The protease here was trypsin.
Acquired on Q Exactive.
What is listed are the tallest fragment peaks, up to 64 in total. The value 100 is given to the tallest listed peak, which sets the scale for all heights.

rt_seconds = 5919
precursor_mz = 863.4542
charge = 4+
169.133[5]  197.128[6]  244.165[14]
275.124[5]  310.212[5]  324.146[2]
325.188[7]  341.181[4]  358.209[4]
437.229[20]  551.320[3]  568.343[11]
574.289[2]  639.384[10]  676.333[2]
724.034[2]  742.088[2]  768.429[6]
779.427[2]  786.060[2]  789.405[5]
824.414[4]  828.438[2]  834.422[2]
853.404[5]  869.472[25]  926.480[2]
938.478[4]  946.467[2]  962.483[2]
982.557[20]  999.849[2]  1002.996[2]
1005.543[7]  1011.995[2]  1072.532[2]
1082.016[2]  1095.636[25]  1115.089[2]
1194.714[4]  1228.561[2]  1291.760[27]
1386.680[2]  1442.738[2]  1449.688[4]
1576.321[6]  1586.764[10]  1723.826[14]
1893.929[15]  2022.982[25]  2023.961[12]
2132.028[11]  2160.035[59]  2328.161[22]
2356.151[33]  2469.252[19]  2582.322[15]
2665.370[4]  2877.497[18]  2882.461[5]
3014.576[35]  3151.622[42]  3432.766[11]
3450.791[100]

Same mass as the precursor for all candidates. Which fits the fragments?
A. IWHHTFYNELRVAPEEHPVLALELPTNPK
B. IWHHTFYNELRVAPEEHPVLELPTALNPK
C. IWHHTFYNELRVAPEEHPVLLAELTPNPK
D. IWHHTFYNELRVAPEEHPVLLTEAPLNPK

(D)

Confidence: 99%
Fragment matches:
parent	3450.791
b17	2160.035
y27	3151.622
y26	3014.576
b19	2356.151
y12	1291.760
b16	2022.982
y8	869.472
y10	1095.636
a19	2328.161
y9	982.557
b3	437.229
b20	2469.252
y25	2877.497
b15	1893.929
b21	2582.322
y2	244.165
y5	568.343
y6	639.384
y26^3	1005.543
int(PLN)	325.188
y7	768.429
y27^2	1576.321
int(PV)	197.128
int(PV-CO)	169.133
int(HH)	275.124
int(PVL)	310.212
b15-H2O^2	938.478
y11	1194.714
y3	358.209
y3-NH3	341.181
b22-H2O	2665.370
y5-NH3	551.320
b16^2	1011.995
b16-H2O^2	1002.996
b13^2	834.422
y14^2	779.427
int(WH)	324.146
b19^3	786.060
b4	574.289
b9	1228.561